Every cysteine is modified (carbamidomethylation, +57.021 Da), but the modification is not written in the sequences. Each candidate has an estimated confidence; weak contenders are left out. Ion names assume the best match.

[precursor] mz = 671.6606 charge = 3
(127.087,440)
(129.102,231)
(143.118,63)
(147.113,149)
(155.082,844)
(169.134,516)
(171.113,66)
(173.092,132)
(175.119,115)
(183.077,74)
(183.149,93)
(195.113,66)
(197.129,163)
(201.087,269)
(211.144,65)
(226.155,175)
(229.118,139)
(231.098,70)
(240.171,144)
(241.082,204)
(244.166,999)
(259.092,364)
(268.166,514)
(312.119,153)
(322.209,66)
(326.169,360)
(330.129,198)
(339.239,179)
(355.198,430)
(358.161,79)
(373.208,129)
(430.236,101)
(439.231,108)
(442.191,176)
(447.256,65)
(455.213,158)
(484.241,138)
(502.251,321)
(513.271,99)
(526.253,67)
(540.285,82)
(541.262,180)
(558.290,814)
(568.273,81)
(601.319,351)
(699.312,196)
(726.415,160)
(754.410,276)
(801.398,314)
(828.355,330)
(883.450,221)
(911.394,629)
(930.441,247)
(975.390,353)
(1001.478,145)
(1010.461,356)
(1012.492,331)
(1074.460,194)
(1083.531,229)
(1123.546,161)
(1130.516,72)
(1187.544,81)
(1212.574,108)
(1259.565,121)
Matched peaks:
129.102	y1-18
147.113	y1
226.155	y2-18
244.166	y2
312.119	internal EEA-18
326.169	internal PVE
330.129	internal EEA
355.198	y3-18
358.161	internal VEE
373.208	y3
455.213	internal PVEE
484.241	y4-18
502.251	y4
526.253	internal PVEEA
541.262	b5-17
558.290	b5
601.319	y5
726.415	a7
754.410	b7
801.398	y7
883.450	b8
930.441	y8
1001.478	y9
1012.492	b9
1083.531	b10
1130.516	y10
1212.574	b11
1259.565	y11
Best candidate: KSDVQPVEEAEEAVEEPK
Estimated confidence: 99%
Alternative assignments: none close
Molecular formula: C85H137N21O35 | Calculated monoisotopic mass: 2011.9586 Da | Error: +0.7 ppm | Intensity explained: 49% | Backbone bonds with an ion: 11 of 17 | Precursor neutral mass: 2011.960 Da

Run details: Species in the dataset: Spodoptera frugiperda and Trichoplusia ni. Sample conditions: strain: Sf21; material: cells; extract: tryptic peptides, high pH reversed-phase prefractionated; method: MaxQuant Andromeda peak list, HCD FTMS. Digestion was done with trypsin. Fragments with a clear isotope pattern were recalculated as singly charged ions.